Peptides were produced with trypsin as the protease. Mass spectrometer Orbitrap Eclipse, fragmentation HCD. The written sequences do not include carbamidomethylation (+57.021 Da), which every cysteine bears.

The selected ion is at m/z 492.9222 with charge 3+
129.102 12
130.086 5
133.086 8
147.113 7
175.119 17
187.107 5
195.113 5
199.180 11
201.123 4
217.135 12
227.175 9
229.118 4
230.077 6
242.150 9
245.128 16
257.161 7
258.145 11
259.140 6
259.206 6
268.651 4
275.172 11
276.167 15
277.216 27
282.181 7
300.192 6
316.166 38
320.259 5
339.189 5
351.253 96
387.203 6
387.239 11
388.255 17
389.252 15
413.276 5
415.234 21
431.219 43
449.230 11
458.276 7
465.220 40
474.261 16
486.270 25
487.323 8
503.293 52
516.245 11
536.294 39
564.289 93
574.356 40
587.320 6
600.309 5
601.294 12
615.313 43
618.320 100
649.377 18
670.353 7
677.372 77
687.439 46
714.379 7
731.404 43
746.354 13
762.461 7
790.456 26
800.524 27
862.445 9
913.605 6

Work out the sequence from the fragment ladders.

Precursor m/z = 492.9222, charge = 3+, neutral mass = 1475.745 Da.

The y series goes from the C-terminus, and its starting value is water plus a proton (19.018):
y1 175.119: +156.101 = R
y2 276.167: +101.048 = T
y3 389.252: +113.085 = L/I
y4 503.293: +114.041 = N
y5 618.320: +115.027 = D
y6 731.404: +113.084 = L/I
y7 862.445: +131.041 = M
Step from the final y ion to the whole peptide (MH+): 614.31 = an unread stretch

b series from the N-terminal end, starting value H+ (1.007):
b2 245.128: +244.121 = a gap that fits F + P, or L/I + M (order open)
b3 316.166: +71.038 = A
b4 415.234: +99.068 = V
b5 486.270: +71.036 = A
b6 615.313: +129.043 = E
b7 746.354: +131.041 = M

Result: <gap 244.121>AVAEMLDNLTR, incomplete where a mass is shown. L is written for L/I.

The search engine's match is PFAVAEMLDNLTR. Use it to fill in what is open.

244.121 Da is PF, whose residues add up to 244.121.
The whole peptide comes to 1475.744 Da, against 1475.745 measured.

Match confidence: confident
Peak annotations: 175.119 [y1], 217.135 [a2], 242.150 [internal AVA], 245.128 [b2], 259.140 [y2-NH3], 276.167 [y2], 316.166 [b3], 387.239 [a4], 389.252 [y3], 415.234 [b4], 458.276 [a5], 486.270 [b5], 503.293 [y4], 587.320 [a6], 600.309 [y5-H2O], 601.294 [y5-NH3], 615.313 [b6], 618.320 [y5], 714.379 [y6-NH3], 731.404 [y6], 746.354 [b7], 862.445 [y7]